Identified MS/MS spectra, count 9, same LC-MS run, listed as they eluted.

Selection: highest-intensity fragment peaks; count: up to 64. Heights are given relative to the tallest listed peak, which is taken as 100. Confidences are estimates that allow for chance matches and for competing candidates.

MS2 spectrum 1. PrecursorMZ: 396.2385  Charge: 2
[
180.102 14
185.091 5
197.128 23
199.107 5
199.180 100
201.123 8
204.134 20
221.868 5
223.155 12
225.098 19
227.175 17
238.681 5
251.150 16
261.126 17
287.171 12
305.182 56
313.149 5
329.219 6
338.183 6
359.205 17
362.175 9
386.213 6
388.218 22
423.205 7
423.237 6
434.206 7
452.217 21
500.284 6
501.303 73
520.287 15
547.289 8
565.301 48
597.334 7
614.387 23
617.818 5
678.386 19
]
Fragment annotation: a2 199.180, y2 204.134, b2 227.175, int LM[Oxidation] 261.126, y3-H2O 287.171, y3 305.182, int LM[Oxidation]T 362.175, y4-CH4SO 388.218, y4-H2O 434.206, y4 452.217, y5-CH4SO 501.303, y5-H2O 547.289, y5 565.301, y6-CH4SO 614.387, y6 678.386
Rank 1: LILM[Oxidation]TGK - high

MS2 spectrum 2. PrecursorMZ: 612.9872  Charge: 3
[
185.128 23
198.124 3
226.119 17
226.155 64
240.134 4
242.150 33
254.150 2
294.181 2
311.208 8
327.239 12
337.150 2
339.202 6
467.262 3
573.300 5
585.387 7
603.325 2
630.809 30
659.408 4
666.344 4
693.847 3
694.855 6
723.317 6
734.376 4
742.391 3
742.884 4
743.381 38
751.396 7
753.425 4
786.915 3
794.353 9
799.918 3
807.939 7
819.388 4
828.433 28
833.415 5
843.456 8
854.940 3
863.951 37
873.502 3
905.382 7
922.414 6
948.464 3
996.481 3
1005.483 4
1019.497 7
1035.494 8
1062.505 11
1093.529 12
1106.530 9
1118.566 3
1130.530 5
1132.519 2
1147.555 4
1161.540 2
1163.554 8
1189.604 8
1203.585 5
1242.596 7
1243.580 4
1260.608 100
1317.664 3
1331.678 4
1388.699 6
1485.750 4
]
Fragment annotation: b2-H2O 198.124, b3-H2O 311.208, y4 603.325, y6 833.415, y14^2 854.940, y7 996.481, y8 1093.529
Rank 1: KSIASEKPYTEWIER - fairly high

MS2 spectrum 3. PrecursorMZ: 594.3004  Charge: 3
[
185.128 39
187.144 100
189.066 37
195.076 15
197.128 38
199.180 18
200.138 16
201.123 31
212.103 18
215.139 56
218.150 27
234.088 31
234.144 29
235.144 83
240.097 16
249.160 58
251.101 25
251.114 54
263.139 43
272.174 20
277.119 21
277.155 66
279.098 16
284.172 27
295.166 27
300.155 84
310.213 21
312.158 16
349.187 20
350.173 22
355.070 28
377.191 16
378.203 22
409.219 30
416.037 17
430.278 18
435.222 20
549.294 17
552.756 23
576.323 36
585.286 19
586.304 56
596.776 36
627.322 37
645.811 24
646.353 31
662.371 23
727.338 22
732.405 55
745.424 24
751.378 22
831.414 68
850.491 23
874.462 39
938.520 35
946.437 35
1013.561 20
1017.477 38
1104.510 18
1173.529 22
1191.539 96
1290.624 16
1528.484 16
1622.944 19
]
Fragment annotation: a2 187.144, b2-H2O 197.128, b2 215.139, y2 284.172, b3-H2O 310.213, int YVS 350.173, int TIY 378.203, y10^2 552.756, y5 627.322, y12^2 645.811, y13^2 727.338, y7 831.414, y8 946.437, y9 1017.477, y10 1104.510, y11-H2O 1173.529, y11 1191.539, y12 1290.624
Rank 1: LTIYVSSADGFTNQHK - high

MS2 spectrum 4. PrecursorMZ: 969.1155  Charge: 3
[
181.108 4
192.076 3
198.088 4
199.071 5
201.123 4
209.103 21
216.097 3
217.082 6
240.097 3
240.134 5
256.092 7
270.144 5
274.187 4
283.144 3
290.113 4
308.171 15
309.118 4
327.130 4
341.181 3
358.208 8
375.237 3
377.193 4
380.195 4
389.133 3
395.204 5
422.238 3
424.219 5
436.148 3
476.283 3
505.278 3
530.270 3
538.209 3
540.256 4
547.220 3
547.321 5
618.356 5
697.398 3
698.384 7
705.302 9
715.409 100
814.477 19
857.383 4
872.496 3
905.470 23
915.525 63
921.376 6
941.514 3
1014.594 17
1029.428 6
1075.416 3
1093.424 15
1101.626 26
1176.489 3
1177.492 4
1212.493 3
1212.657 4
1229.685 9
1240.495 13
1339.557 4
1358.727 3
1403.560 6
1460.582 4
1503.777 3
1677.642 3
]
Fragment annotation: a2 181.108, int QS-H2O 198.088, int TD-H2O 199.071, int VT 201.123, b2 209.103, int QS 216.097, int TD 217.082, int PAA 240.134, y2 274.187, b3 308.171, int PAAT 341.181, y7^2 358.208, y3 375.237, b4-H2O 377.193, int TDGD 389.133, b4 395.204, y4 476.283, b10-H2O^2 538.209, b5-H2O 540.256, b10^2 547.220, y5 547.321, y6 618.356, y7-H2O 697.398, y7-NH3 698.384, b6 705.302, y7 715.409, y8 814.477, b8-CH4SO 857.383, y9 915.525, b8 921.376, y10 1014.594, b10-CH4SO 1029.428, b10-H2O 1075.416, b10 1093.424, y11 1101.626, b11-CH4SO 1176.489, b11-CH4SO M+1 1177.492, a11 1212.493, y12-NH3 1212.657, y12 1229.685, b11 1240.495, b12-CH4SO 1339.557, y13 1358.727, b12 1403.560, b13 1460.582
Rank 1: AHVSYM[Oxidation]TDGDFYGSEQSVTVPAATTVR - high

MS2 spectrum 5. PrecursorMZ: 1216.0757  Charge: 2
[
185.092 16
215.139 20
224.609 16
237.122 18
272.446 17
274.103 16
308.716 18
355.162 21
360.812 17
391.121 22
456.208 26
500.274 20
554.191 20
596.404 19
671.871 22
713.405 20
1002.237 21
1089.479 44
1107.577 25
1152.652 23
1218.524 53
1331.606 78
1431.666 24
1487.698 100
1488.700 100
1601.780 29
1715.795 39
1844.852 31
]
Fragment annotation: int TL 215.139, b4-H2O 355.162, b5-H2O 456.208, y9 1089.479, y10 1218.524, y11 1331.606, y13 1487.698, y13 M+1 1488.700, y15 1715.795, y16 1844.852
Rank 1: GDVTTLEDLGVIENLREQEDEG - fairly high

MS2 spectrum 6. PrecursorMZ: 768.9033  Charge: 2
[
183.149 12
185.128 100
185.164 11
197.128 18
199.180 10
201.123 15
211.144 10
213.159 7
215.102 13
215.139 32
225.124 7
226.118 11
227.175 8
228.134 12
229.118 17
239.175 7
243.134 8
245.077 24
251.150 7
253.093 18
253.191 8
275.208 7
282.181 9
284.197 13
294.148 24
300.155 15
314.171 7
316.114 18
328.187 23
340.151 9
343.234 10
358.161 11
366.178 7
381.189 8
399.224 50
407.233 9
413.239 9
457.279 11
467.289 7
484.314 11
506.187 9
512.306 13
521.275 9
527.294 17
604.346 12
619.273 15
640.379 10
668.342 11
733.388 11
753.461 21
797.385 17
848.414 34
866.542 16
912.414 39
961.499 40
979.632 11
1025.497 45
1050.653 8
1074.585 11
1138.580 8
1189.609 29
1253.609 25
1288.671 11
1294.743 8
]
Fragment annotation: b2 185.128, b3 284.197, y2 294.148, int LVD 328.187, int IDE-H2O 340.151, y3-CH4SO 343.234, int IDE 358.161, b4 399.224, y3 407.233, y4-CH4SO 457.279, a5 484.314, int DEFN 506.187, b5 512.306, y4 521.275, y5-CH4SO 604.346, y5 668.342, y12^2 733.388, y6 797.385, y7-CH4SO 848.414, y7 912.414, y8-CH4SO 961.499, y8 1025.497, y9-CH4SO 1074.585, y9 1138.580, y10-CH4SO 1189.609, y10 1253.609, y11-CH4SO 1288.671
Rank 1: ALVDIIDEFNLM[Oxidation]K - high

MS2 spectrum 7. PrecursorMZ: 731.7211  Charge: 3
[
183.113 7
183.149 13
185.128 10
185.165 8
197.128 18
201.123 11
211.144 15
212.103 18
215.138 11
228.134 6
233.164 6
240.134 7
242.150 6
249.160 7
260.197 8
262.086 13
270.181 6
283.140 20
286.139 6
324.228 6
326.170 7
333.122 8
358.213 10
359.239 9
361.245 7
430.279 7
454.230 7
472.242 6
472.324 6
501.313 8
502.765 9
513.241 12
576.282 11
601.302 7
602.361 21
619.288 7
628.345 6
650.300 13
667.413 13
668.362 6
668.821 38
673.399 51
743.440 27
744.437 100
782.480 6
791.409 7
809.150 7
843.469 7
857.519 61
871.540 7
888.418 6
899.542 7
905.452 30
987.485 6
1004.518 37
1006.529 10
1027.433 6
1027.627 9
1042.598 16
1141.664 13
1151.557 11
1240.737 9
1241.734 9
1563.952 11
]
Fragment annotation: int PL-CO 183.149, int AL 185.128, b2 197.128, int PL 211.144, int M[Oxidation]N 262.086, int M[Oxidation]NA 333.122, int PLF 358.213, y3 359.239, y4 430.279, y5 501.313, y6 602.361, b6 628.345, y7 673.399, y8 744.437, b7 791.409, y9 857.519, b8-NH3 888.418, b8 905.452, b9-NH3 987.485, b9 1004.518, y11 1042.598, b10 1151.557
Rank 1: VPLFGNYNVM[Oxidation]NALAATAAAIR - high
Further peaks fit a co-eluting peptide: VASTPNAIGFVGLGFVDKSVKPLIVNGVKPSIATVR (5+), giving y7 743.440, y8 871.540, y10 1027.627, y11 1141.664, y12 1240.737, y15 1563.952

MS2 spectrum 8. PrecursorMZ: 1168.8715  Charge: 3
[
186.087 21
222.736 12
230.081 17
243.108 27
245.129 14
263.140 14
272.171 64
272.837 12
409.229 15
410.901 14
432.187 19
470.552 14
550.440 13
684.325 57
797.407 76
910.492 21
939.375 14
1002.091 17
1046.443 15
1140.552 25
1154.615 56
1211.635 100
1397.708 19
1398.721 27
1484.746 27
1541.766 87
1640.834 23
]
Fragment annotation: b2 186.087, b3 243.108, int PF 245.129, int YV 263.140, y2 272.171, y3 409.229, y6 684.325, y7 797.407, y8 910.492, y10 1154.615, y11 1211.635, y12 1397.708, y12 M+1 1398.721, y13 1484.746, y14 1541.766, y15 1640.834
Rank 1: GQGAYMTDVDGNTYLDYVGSWGPFILGSMHPR - fairly high

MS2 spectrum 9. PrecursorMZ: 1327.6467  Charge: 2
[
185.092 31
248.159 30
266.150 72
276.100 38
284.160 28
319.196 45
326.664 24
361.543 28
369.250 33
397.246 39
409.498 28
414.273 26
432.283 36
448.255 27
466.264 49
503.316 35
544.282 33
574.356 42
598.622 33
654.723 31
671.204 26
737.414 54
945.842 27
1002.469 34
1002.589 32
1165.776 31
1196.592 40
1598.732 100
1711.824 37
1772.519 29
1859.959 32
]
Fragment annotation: int PS 185.092, y2 248.159, int PSV-H2O 266.150, int M[Oxidation]Q 276.100, int PSV 284.160, y3 319.196, int LPSV 397.246, y4-H2O 414.273, y4 432.283, b5-H2O 466.264, y5 503.316, int PSVIM[Oxidation] 544.282, y6 574.356, y7 737.414, y11 1196.592, y15 1598.732, y16 1711.824
Rank 1: SLPSVIM[Oxidation]QAIGESETWGDYAALATK - fairly high

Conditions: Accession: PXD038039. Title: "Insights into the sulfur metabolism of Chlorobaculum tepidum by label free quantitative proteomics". Sample organism: Chlorobaculum tepidum TLS. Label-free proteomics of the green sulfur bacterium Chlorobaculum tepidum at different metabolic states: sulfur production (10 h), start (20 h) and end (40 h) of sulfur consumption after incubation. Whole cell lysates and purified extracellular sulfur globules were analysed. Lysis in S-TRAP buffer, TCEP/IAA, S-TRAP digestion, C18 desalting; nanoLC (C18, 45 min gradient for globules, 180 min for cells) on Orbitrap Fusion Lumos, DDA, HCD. The sample: material: whole cell lysate; time: 20 hours post incubation. The proteins underwent trypsin digestion. Fragmented by HCD.